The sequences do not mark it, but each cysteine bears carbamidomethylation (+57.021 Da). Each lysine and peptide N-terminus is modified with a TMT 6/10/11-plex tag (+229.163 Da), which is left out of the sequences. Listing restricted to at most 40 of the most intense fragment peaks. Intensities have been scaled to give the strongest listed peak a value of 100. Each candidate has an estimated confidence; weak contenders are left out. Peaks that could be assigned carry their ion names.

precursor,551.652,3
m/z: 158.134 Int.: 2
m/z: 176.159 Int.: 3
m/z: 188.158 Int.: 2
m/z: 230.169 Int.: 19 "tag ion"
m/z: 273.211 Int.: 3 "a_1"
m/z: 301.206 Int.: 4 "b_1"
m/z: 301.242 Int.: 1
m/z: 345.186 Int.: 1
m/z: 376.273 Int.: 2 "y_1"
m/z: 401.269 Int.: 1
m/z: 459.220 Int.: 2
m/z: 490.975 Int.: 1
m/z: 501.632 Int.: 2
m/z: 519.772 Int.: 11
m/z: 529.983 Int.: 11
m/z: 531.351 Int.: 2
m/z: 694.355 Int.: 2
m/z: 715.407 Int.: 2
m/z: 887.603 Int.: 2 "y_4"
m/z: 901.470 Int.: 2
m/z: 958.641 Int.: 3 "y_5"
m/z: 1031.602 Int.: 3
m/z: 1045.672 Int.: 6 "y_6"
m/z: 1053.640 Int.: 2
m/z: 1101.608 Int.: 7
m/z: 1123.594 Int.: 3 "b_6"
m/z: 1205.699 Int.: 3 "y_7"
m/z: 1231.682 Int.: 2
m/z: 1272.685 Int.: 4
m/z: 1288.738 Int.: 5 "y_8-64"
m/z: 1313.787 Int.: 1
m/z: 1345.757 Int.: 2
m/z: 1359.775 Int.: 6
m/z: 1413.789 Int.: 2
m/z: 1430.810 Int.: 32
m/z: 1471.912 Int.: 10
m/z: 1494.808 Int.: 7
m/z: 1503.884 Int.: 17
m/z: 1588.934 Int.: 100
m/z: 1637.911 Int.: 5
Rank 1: AM(ox)CSAKPGK 90%
Mods: oxidation on M2 | Elemental formula: C62[13C]12H128N15[15N]3O19S2 | Explained intensity: 17% | From protein: Uncharacterized protein (NEMVEDRAFT_v1g207976, A7S7G8) | Location: 294-302 | Precursor neutral mass: 1651.934 Da | Stretches of unproven order: P7-G8

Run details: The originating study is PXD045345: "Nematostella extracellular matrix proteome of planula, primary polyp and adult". Species of origin: Nematostella vectensis. Enzyme used for proteolysis: trypsin. Instrument = Q Exactive.